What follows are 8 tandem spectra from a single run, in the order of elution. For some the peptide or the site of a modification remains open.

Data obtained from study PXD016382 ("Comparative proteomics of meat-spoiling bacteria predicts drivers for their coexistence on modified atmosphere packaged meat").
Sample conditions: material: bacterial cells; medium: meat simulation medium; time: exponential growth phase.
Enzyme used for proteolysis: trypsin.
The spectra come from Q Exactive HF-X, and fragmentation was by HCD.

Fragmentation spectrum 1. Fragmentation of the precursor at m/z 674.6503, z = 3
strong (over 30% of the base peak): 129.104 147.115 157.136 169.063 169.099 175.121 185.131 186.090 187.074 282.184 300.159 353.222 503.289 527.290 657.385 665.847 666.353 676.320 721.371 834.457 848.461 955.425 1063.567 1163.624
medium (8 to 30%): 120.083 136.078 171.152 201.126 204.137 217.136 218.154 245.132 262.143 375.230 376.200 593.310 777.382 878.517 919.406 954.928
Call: IASEEHDW(diox)DLQYGDIAK
P(correct): 0.35
Could also be: none of these 0.65
Explained peaks:
y6	666.353
a2	157.136
y1-H2O	129.104
b2	185.131
y1	147.115
int(DIA)	300.159
y16++ isotope	955.425
y5	503.289
y15++	919.406
y2	218.154
y16++	954.928
imm Y	136.078
y7-NH3	777.382
y2-NH3	201.126

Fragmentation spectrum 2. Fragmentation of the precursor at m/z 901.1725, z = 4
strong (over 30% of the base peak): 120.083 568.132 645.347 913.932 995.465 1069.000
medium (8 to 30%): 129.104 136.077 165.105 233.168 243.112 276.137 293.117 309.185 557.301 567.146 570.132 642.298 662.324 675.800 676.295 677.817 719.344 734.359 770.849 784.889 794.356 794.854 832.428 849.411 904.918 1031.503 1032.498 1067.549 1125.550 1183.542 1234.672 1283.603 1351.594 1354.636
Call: FQKEEGISDSN(deam)DLFYEETLAGGHGTNDPEMLR selected as M+1
P(correct): 0.65
Could also be: FQKEEGISDSNDLFYEETLAGGHGTNDPEMLR selected as M+2 0.20
Source protein: Flavocytochrome c (RAK27_07835, A0AAW9K2B2)
Location: 117-148
Explained peaks, taking the likeliest candidate:
y18++	995.465
y5	645.347
imm F	120.083
y19++	1069.000
y17++	913.932
y9	1032.498
y16++	849.411
imm Y	136.077
y15++	784.889
b7	832.428
b2	276.137
y13++	677.817
y20++	1125.550
y12++	642.298
y12	1283.603
b6	719.344
y14++	734.359
b12++	676.295
b12	1351.594
y13	1354.636
b5	662.324
int(YE)	293.117
y17-H2O++	904.918

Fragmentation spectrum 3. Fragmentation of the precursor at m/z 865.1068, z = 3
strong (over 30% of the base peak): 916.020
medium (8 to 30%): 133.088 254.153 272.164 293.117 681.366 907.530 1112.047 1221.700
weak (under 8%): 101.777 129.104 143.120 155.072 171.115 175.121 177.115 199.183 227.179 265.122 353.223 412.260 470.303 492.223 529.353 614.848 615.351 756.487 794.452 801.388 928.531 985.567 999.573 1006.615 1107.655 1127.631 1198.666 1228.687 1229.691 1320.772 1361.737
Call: GITVPVALHLDHGDYEDALEC(cam)IR
P(correct): 0.25
Could also be: none of these 0.75
Explained peaks:
y19++	1112.047
b3-H2O	254.153
b3	272.164
b4-H2O	353.223
a2	143.120
y1	175.121
b2	171.115

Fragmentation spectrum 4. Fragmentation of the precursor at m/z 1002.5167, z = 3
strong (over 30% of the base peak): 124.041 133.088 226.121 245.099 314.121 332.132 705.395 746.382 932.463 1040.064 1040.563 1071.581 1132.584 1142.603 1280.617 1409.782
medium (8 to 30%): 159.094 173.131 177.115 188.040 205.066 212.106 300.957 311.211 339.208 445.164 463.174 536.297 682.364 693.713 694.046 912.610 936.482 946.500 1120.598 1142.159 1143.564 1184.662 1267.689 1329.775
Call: SLPKDEYIWPMSM(ox)PGALPEEAQISVAK selected as M+2
P(correct): 0.30
Could also be: SLPKDEYIWPM(ox)SMPGALPEEAQISVAK selected as M+2 0.25; none of these 0.45
Explained peaks, taking the likeliest candidate:
y10	1071.581
y14	1409.782
int(PKDEYI)	746.382
b9	1132.584
int(SM(ox)P-H2O)	314.121
y14++	705.395
int(SM(ox)P)	332.132
int(PGA)	226.121
y23-H2O++	1280.617
b8	946.500
int(PGAL)	339.208
int(PMSM(ox))	463.174
a2	173.131
y10++	536.297
y18++	936.482
y11	1184.662
imm W	159.094

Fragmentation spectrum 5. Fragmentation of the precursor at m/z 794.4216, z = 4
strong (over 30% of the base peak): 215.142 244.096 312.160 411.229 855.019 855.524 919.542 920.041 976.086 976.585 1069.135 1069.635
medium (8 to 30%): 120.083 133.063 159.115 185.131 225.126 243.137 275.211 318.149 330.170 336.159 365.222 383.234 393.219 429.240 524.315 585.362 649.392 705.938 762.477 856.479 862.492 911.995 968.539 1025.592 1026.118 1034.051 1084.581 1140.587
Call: DQYGTTVLQTMLLSNVLEDQYGSKVDKK selected as M+1
P(correct): 0.60
Could also be: none of these 0.40
Explained peaks:
b2	244.096
y16++	911.995
y17++	968.539
y19++	1084.581
y2	275.211
y18++	1034.051

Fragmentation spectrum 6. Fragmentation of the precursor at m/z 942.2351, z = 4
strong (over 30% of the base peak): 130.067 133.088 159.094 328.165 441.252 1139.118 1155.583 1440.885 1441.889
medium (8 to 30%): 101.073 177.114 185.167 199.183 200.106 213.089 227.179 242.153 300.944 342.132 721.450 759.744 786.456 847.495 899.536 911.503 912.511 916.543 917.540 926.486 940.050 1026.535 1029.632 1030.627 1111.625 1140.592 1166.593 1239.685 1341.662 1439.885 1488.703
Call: LVYDHGLLDEWM(ox)PDEIYALHVQPDLPVGTIGSR selected as M+1
P(correct): 0.85
Could also be: none of these 0.15
Modified residues: oxidation on M12
Chemical formula: C171H258N42O52S
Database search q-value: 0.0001
Source protein: N-acetyldiaminopimelate deacetylase (RAK27_06825, A0AAW9JS69)
Location: 136-168
Explained peaks:
y21++	1139.118
imm W	159.094
b10	1155.583
y11	1111.625
y8	786.456
b8 isotope	912.511
y21+++	759.744
b9	1026.535
a2	185.167
int(PDE)	342.132
b11	1341.662
b12	1488.703
imm Q	101.073
y9	899.536
y12	1239.685
b8	911.503

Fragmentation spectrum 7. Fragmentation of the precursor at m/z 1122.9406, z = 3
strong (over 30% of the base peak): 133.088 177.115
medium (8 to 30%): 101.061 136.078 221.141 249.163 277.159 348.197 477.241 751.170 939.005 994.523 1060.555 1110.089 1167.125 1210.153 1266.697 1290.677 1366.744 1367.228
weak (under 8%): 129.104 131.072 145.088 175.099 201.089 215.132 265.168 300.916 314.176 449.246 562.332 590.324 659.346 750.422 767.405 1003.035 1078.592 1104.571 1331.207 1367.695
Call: LN(deam)KYLAEISLVDQPFVKDPDQTVGQFLASK selected as M+2
P(correct): 0.75
Could also be: LNKYLAEISLVDQPFVKDPDQTVGQFLASK selected as M+3 0.15
Source protein: Elongation factor Ts (tsf, A0AAW9JZS4)
Location: 231-260
Explained peaks, taking the likeliest candidate:
y22++	1210.153
int(YLAE)	477.241
imm Y	136.078
y19++	1060.555
y20++	1110.089
y17++	939.005
y18-NH3++	994.523
y25++	1366.744
int(YLA)	348.197
y12	1290.677
y23++	1266.697
int(LAE)	314.176
y7	750.422
y14++	767.405
y18++	1003.035
y1-H2O	129.104
y24++	1331.207
y10	1078.592

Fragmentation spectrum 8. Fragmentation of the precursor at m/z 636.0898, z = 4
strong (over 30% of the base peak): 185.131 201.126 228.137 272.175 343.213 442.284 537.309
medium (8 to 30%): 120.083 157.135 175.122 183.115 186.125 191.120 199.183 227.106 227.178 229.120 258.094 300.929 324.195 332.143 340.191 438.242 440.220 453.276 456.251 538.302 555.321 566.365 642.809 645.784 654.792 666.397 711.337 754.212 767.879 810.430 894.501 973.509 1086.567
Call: EVLNVPELILIPC(cam)GNGDEIVAPR with an aluminium ion in place of three protons (+23.958 Da); the site is not settled
P(correct): 0.90
Source protein: Arginine deiminase (arcA, A0AAW9JM70)
Location: 324-346
Explained peaks:
y3	343.213
y4	442.284
y2	272.175
a2	201.126
int(LN)	228.137
b5-H2O	537.309
y12++	654.792
y14++	767.879
b5	555.321
int(LI-CO)	199.183
b2	229.120
int(PE)	227.106
int(PEL)	340.191
b4-H2O	438.242
y6-H2O	666.397
int(LI)	227.178
int(PELI)	453.276
y1	175.122
y13++	711.337
int(PELIL)	566.365
b3-H2O	324.195
y12-H2O++	645.784
b8	894.501
int(NVPE)	440.220
int(PC(cam))	258.094
b4	456.251